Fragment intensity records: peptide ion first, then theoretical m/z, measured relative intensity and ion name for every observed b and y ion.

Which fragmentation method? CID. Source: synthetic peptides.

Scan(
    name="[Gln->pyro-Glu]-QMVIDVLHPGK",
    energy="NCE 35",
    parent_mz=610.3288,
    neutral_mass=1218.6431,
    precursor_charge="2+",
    peakList=[(204.134, 4, "y(2)"), (243.080, 1, "b(2)"), (301.187, 64, "y(3)"), (325.703, 1, "y(6)++"), (342.148, 27, "b(3)"), (383.216, 1, "y(7)++"), (438.246, 30, "y(4)"), (439.758, 25, "y(8)++"), (455.232, 18, "b(4)"), (489.293, 11, "y(9)++"), (551.330, 43, "y(5)"), (570.259, 44, "b(5)"), (650.398, 44, "y(6)"), (669.328, 37, "b(6)"), (765.425, 100, "y(7)"), (782.412, 14, "b(7)"), (878.509, 23, "y(8)"), (919.471, 73, "b(8)"), (977.578, 1, "y(9)"), (1016.523, 2, "b(9)"), (1073.545, 2, "b(10)")]
)

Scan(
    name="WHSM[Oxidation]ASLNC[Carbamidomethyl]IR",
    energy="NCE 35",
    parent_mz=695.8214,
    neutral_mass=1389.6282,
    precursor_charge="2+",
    peakList=[(324.146, 59, "b(2)"), (381.700, 3, "y(6)++"), (411.178, 6, "b(3)"), (417.219, 3, "y(7)++"), (448.234, 6, "y(3)"), (558.213, 21, "b(4)"), (562.277, 18, "y(4)"), (602.782, 41, "y(10)++"), (629.250, 9, "b(5)"), (675.361, 12, "y(5)"), (762.393, 18, "y(6)"), (829.366, 6, "b(7)"), (833.430, 12, "y(7)"), (943.409, 6, "b(8)"), (980.465, 21, "y(8)"), (1067.497, 100, "y(9)"), (1216.524, 6, "b(10)")]
)

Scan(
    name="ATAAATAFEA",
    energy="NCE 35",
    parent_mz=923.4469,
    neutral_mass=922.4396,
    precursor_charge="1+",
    peakList=[(386.203, 3, "b(5)"), (487.251, 7, "b(6)"), (538.251, 7, "y(5)"), (558.288, 19, "b(7)"), (609.288, 4, "y(6)"), (680.325, 5, "y(7)"), (705.357, 38, "b(8)"), (751.362, 5, "y(8)"), (834.399, 100, "b(9)")]
)

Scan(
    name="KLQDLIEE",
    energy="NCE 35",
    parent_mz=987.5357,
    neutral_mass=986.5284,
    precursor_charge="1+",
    peakList=[(370.245, 8, "b(3)"), (485.272, 26, "b(4)"), (598.356, 25, "b(5)"), (711.440, 100, "b(6)"), (746.357, 5, "y(6)"), (840.483, 57, "b(7)"), (859.441, 4, "y(7)")]
)

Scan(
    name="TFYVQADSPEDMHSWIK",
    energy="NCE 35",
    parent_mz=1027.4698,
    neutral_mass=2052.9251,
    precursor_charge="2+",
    peakList=[(412.187, 23, "b(3)"), (446.276, 4, "y(3)"), (511.255, 13, "b(4)"), (523.242, 1, "y(8)++"), (533.308, 18, "y(4)"), (571.769, 7, "y(9)++"), (615.285, 2, "y(10)++"), (639.314, 9, "b(5)"), (670.367, 18, "y(5)"), (708.317, 7, "y(12)++"), (710.351, 13, "b(6)"), (761.319, 1, "b(13)++"), (772.346, 10, "y(13)++"), (801.408, 31, "y(6)"), (804.835, 3, "b(14)++"), (821.880, 26, "y(14)++"), (825.378, 21, "b(7)"), (897.875, 4, "b(15)++"), (903.412, 46, "y(15)++"), (912.410, 23, "b(8)"), (916.435, 20, "y(7)"), (954.417, 10, "b(16)++"), (976.946, 8, "y(16)++"), (1009.463, 64, "b(9)"), (1045.477, 4, "y(8)"), (1138.505, 3, "b(10)"), (1142.530, 90, "y(9)"), (1229.562, 100, "y(10)"), (1253.532, 10, "b(11)"), (1344.589, 77, "y(11)"), (1384.573, 6, "b(12)"), (1415.626, 68, "y(12)"), (1521.631, 21, "b(13)"), (1543.685, 24, "y(13)"), (1608.663, 12, "b(14)"), (1642.753, 9, "y(14)"), (1794.743, 9, "b(15)"), (1805.816, 4, "y(15)"), (1907.827, 8, "b(16)")]
)

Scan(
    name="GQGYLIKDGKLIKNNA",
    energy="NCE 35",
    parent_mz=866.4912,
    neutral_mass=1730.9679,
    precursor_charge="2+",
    peakList=[(318.141, 4, "y(3)"), (406.172, 3, "b(4)"), (429.264, 8, "y(8)++"), (446.236, 33, "y(4)"), (519.256, 8, "b(5)"), (530.793, 2, "b(10)++"), (559.320, 18, "y(5)"), (587.335, 13, "b(11)++"), (607.367, 2, "y(11)++"), (632.340, 12, "b(6)"), (643.877, 9, "b(12)++"), (663.909, 6, "y(12)++"), (672.404, 13, "y(6)"), (707.924, 34, "b(13)++"), (745.440, 6, "y(13)++"), (760.435, 5, "b(7)"), (764.946, 30, "b(14)++"), (773.951, 31, "y(14)++"), (800.499, 6, "y(7)"), (821.967, 64, "b(15)++"), (837.981, 1, "y(15)++"), (857.520, 100, "y(8)"), (875.462, 31, "b(8)"), (932.484, 4, "b(9)"), (972.547, 31, "y(9)"), (1060.579, 19, "b(10)"), (1100.642, 54, "y(10)"), (1173.663, 19, "b(11)"), (1213.726, 26, "y(11)"), (1286.747, 63, "b(12)"), (1326.810, 12, "y(12)"), (1414.842, 12, "b(13)"), (1546.895, 4, "y(14)")]
)

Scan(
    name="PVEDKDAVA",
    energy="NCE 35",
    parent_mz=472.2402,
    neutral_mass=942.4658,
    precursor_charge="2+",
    peakList=[(189.123, 5, "y(2)"), (197.128, 19, "b(2)"), (326.171, 9, "b(3)"), (342.664, 4, "b(6)++"), (374.180, 4, "y(7)++"), (378.182, 8, "b(7)++"), (423.714, 4, "y(8)++"), (427.716, 100, "b(8)++"), (441.198, 14, "b(4)"), (503.282, 4, "y(5)"), (569.293, 5, "b(5)"), (618.309, 9, "y(6)"), (684.320, 6, "b(6)"), (747.352, 66, "y(7)"), (755.357, 8, "b(7)"), (846.420, 10, "y(8)"), (854.425, 7, "b(8)")]
)

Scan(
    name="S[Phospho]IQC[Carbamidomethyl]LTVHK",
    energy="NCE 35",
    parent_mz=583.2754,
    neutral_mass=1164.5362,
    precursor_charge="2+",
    peakList=[(281.090, 5, "b(2)"), (284.172, 22, "y(2)"), (379.205, 1, "y(6)++"), (383.240, 25, "y(3)"), (409.148, 18, "b(3)"), (443.234, 57, "y(7)++"), (484.288, 69, "y(4)"), (499.776, 57, "y(8)++"), (569.179, 12, "b(4)"), (597.372, 23, "y(5)"), (682.263, 4, "b(5)"), (757.403, 100, "y(6)"), (783.311, 2, "b(6)"), (882.379, 2, "b(7)"), (885.461, 27, "y(7)"), (1019.438, 24, "b(8)")]
)

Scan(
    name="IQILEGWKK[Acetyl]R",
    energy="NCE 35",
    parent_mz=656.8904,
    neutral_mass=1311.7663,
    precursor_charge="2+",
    peakList=[(242.150, 45, "b(2)"), (345.224, 18, "y(2)"), (355.234, 35, "b(3)"), (358.714, 4, "y(5)++"), (423.235, 11, "y(6)++"), (468.318, 12, "b(4)"), (473.319, 23, "y(3)"), (479.777, 16, "y(7)++"), (484.782, 4, "b(8)++"), (536.319, 94, "y(8)++"), (569.835, 3, "b(9)++"), (597.361, 10, "b(5)"), (600.348, 33, "y(9)++"), (716.420, 100, "y(5)"), (840.461, 9, "b(7)"), (845.463, 83, "y(6)"), (958.547, 84, "y(7)"), (968.556, 4, "b(8)"), (1071.631, 81, "y(8)"), (1138.662, 13, "b(9)"), (1199.690, 1, "y(9)")]
)

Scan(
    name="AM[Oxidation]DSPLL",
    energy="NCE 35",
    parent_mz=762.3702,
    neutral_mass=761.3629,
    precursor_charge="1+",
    peakList=[(245.186, 2, "y(2)"), (342.239, 61, "y(3)"), (421.139, 46, "b(4)"), (429.271, 14, "y(4)"), (518.192, 7, "b(5)"), (544.298, 10, "y(5)"), (631.276, 100, "b(6)")]
)

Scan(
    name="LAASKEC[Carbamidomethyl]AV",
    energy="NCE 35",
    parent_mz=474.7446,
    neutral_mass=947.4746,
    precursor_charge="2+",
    peakList=[(185.128, 32, "b(2)"), (189.123, 5, "y(2)"), (256.166, 8, "b(3)"), (303.649, 1, "y(5)++"), (343.198, 8, "b(4)"), (347.165, 2, "y(6)++"), (349.154, 6, "y(3)"), (380.687, 8, "b(7)++"), (382.684, 22, "y(7)++"), (416.205, 46, "b(8)++"), (418.203, 9, "y(8)++"), (600.335, 4, "b(6)"), (606.292, 9, "y(5)"), (693.324, 27, "y(6)"), (760.366, 6, "b(7)"), (764.361, 100, "y(7)"), (831.403, 19, "b(8)"), (835.398, 12, "y(8)")]
)

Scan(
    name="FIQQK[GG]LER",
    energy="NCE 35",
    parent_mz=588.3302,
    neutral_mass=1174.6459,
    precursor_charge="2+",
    peakList=[(175.119, 16, "y(1)"), (261.160, 32, "b(2)"), (304.162, 41, "y(2)"), (330.195, 2, "y(4)++"), (389.218, 32, "b(3)"), (394.225, 2, "y(5)++"), (417.246, 71, "y(3)"), (436.753, 3, "b(6)++"), (458.254, 75, "y(6)++"), (501.274, 9, "b(7)++"), (514.796, 31, "y(7)++"), (517.277, 65, "b(4)"), (659.383, 61, "y(4)"), (759.415, 38, "b(5)"), (787.442, 91, "y(5)"), (872.499, 31, "b(6)"), (915.501, 100, "y(6)"), (1001.541, 38, "b(7)"), (1028.585, 6, "y(7)")]
)

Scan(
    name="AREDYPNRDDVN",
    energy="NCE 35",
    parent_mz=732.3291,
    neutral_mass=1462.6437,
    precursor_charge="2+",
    peakList=[(357.188, 3, "b(3)"), (472.215, 79, "b(4)"), (501.741, 4, "b(8)++"), (559.255, 38, "b(9)++"), (616.768, 100, "b(10)++"), (618.284, 3, "y(5)"), (618.760, 2, "y(10)++"), (635.278, 8, "b(5)"), (666.302, 19, "b(11)++"), (696.811, 2, "y(11)++"), (829.380, 8, "y(7)"), (846.374, 1, "b(7)"), (992.443, 54, "y(8)"), (1107.470, 1, "y(9)"), (1236.513, 2, "y(10)")]
)

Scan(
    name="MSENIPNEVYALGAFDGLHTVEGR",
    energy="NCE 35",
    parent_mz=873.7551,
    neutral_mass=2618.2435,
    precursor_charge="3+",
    peakList=[(462.165, 2, "b(4)"), (575.249, 9, "b(5)"), (803.405, 2, "y(15)++"), (852.939, 2, "y(16)++"), (974.482, 2, "y(18)++"), (1014.456, 3, "b(9)"), (1023.008, 100, "y(19)++"), (1079.550, 5, "y(20)++"), (1080.507, 2, "b(20)++"), (1136.572, 6, "y(21)++"), (1177.519, 1, "b(10)"), (1201.596, 2, "y(11)"), (1244.609, 1, "y(23)++")]
)